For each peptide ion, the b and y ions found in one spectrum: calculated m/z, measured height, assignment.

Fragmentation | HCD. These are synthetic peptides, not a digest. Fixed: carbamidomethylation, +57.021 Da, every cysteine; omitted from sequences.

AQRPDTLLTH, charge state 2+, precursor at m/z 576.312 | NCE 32
mz 156.077 ab 100 annotation y_1
mz 200.103 ab 4 annotation b_2
mz 257.124 ab 42 annotation y_2
mz 335.169 ab 1 annotation b_6^2+
mz 356.204 ab 8 annotation b_3
mz 370.208 ab 5 annotation y_3
mz 391.711 ab 2 annotation b_7^2+
mz 448.253 ab 2 annotation b_8^2+
mz 476.764 ab 1 annotation y_8^2+
mz 483.293 ab 1 annotation y_4
mz 498.777 ab 3 annotation b_9^2+
mz 568.284 ab 19 annotation b_5
mz 584.340 ab 2 annotation y_5
mz 669.331 ab 13 annotation b_6
mz 782.416 ab 33 annotation b_7
mz 796.420 ab 5 annotation y_7
mz 895.500 ab 47 annotation b_8
mz 952.521 ab 19 annotation y_8
mz 996.547 ab 37 annotation b_9

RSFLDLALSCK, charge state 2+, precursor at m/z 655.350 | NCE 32
mz 147.113 ab 49 annotation y_1
mz 244.140 ab 2 annotation b_2
mz 307.143 ab 81 annotation y_2
mz 366.706 ab 7 annotation b_6^2+
mz 394.175 ab 88 annotation y_3
mz 402.224 ab 15 annotation b_7^2+
mz 458.766 ab 8 annotation b_8^2+
mz 504.293 ab 7 annotation b_4
mz 507.260 ab 23 annotation y_4
mz 578.297 ab 13 annotation y_5
mz 619.320 ab 84 annotation b_5
mz 691.381 ab 37 annotation y_6
mz 732.404 ab 40 annotation b_6
mz 803.441 ab 100 annotation b_7
mz 806.408 ab 5 annotation y_7
mz 916.525 ab 86 annotation b_8
mz 1003.557 ab 66 annotation b_9
mz 1066.560 ab 2 annotation y_9
mz 1153.592 ab 8 annotation y_10
mz 1163.588 ab 23 annotation b_10

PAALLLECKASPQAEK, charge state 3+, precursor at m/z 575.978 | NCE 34
mz 147.113 ab 33 annotation y_1
mz 169.097 ab 93 annotation b_2
mz 240.134 ab 100 annotation b_3
mz 276.155 ab 19 annotation y_2
mz 286.656 ab 2 annotation y_5^2+
mz 347.193 ab 33 annotation y_3
mz 353.218 ab 61 annotation b_4
mz 429.738 ab 7 annotation y_8^2+
mz 466.302 ab 51 annotation b_5
mz 475.251 ab 6 annotation y_4
mz 509.753 ab 33 annotation y_9^2+
mz 534.299 ab 2 annotation b_10^2+
mz 572.304 ab 90 annotation y_5
mz 574.274 ab 15 annotation y_10^2+
mz 577.816 ab 4 annotation b_11^2+
mz 579.386 ab 18 annotation b_6
mz 626.342 ab 2 annotation b_12^2+
mz 630.816 ab 36 annotation y_11^2+
mz 659.336 ab 56 annotation y_6
mz 687.358 ab 39 annotation y_12^2+
mz 708.429 ab 9 annotation b_7
mz 730.373 ab 81 annotation y_7
mz 743.900 ab 23 annotation y_13^2+
mz 779.419 ab 50 annotation y_14^2+
mz 814.937 ab 47 annotation y_15^2+
mz 858.468 ab 29 annotation y_8
mz 868.460 ab 2 annotation b_8
mz 996.555 ab 1 annotation b_9
mz 1018.499 ab 33 annotation y_9
mz 1067.592 ab 1 annotation b_10
mz 1147.541 ab 37 annotation y_10
mz 1154.624 ab 3 annotation b_11
mz 1260.625 ab 25 annotation y_11
mz 1373.709 ab 8 annotation y_12

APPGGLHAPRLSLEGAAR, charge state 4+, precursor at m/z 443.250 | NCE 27
mz 169.097 ab 6 annotation b_2
mz 175.119 ab 1 annotation y_1
mz 246.156 ab 1 annotation y_2
mz 315.672 ab 1 annotation b_7^2+
mz 317.193 ab 1 annotation y_3
mz 374.215 ab 3 annotation y_4
mz 426.574 ab 2 annotation y_12^3+
mz 464.269 ab 1 annotation y_13^3+
mz 483.276 ab 1 annotation y_14^3+
mz 493.277 ab 1 annotation b_6
mz 502.283 ab 5 annotation y_15^3+
mz 503.257 ab 1 annotation y_5
mz 534.634 ab 100 annotation y_16^3+
mz 535.309 ab 47 annotation y_10^2+
mz 566.985 ab 10 annotation y_17^3+
mz 570.828 ab 9 annotation y_11^2+
mz 616.341 ab 1 annotation y_6
mz 639.357 ab 8 annotation y_12^2+
mz 695.899 ab 1 annotation y_13^2+
mz 703.373 ab 1 annotation y_7
mz 724.410 ab 3 annotation y_14^2+
mz 752.921 ab 8 annotation y_15^2+
mz 801.447 ab 2 annotation y_16^2+
mz 816.457 ab 1 annotation y_8